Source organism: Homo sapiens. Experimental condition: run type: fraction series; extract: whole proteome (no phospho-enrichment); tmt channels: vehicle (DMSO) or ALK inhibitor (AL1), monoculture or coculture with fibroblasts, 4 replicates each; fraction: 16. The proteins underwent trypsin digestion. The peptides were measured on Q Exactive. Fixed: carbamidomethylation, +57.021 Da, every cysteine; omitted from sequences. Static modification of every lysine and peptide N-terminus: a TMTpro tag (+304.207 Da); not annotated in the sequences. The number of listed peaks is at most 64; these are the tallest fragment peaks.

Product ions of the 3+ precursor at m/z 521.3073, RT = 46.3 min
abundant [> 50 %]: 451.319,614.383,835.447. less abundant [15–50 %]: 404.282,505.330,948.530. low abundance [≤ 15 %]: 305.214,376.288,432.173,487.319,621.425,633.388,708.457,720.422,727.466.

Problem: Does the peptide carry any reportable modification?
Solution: None.

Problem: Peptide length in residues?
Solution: Residue count: 8.

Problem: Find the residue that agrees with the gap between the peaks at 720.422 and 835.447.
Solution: Gap of 115.025 observed, consistent with residue mass 115.027 for aspartate (D).

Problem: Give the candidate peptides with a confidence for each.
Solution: VTQSDLYK
Confidence: 99%

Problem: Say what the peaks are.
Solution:
305.214 → intact tag
376.288 → a1
404.282 → b1
432.173 → int TQSD
451.319 → y1
487.319 → b2-H2O
505.330 → b2
614.383 → y2
633.388 → b3
720.422 → b4
727.466 → y3
835.447 → b5
948.530 → b6

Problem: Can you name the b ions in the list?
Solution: b1, b2, b3, b4, b5 and b6.

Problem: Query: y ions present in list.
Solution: y1, y2 and y3.